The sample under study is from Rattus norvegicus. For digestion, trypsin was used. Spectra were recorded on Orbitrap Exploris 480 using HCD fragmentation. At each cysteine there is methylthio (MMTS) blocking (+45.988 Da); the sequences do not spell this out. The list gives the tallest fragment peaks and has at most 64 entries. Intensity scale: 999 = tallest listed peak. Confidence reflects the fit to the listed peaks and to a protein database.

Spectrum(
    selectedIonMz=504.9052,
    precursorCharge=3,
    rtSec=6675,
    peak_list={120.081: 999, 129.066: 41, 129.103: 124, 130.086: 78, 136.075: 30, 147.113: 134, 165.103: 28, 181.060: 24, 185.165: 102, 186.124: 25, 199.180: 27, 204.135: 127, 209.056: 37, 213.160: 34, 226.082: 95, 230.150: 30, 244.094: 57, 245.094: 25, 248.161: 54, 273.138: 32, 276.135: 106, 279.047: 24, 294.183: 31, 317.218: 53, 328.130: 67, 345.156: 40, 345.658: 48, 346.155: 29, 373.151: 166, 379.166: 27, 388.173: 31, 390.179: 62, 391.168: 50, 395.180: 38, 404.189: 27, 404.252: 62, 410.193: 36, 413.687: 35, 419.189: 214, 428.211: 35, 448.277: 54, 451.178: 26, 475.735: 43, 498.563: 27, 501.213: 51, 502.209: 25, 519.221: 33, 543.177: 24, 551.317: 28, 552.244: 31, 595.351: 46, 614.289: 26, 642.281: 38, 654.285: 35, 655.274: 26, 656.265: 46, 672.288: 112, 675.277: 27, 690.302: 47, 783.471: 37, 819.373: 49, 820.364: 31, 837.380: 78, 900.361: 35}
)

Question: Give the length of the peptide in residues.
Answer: The peptide has 13 residues.

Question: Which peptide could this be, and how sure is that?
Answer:
1. KGM(ox)ETIMDDEVTK [0.90]
2. KGMETIM(ox)DDEVTK [0.10]
The fragments leave the site open.

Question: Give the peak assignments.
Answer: y(7)^2 at 419.189 | y(1) at 147.113 | y(1)-18 at 129.103 | y(7) at 837.380 | y(1)-17 at 130.086 | y(2) at 248.161 | y(7)-18 at 819.373 | y(8)^2 at 475.735 | y(6)-17^2 at 345.156 | b(7)-18^2 at 395.180 | b(9)^2 at 519.221 | y(2)-18 at 230.150 | b(12)-17^2 at 675.277 | b(7)^2 at 404.189 | y(11)-18^2 at 655.274 | b(2) at 186.124

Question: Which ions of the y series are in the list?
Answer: y1, y2, y7 and y8.

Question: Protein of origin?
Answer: 1-acylglycerol-3-phosphate O-acyltransferase 6 (Lysophosphatidic acid acyltransferase, zeta) (Gpat4, Q0ZFS7), residues 121 to 133; the same sequence is also encoded elsewhere (other genes: 1).

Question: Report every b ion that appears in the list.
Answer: b2, b7 and b9.

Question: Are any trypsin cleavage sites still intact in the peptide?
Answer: 1 missed, following K1.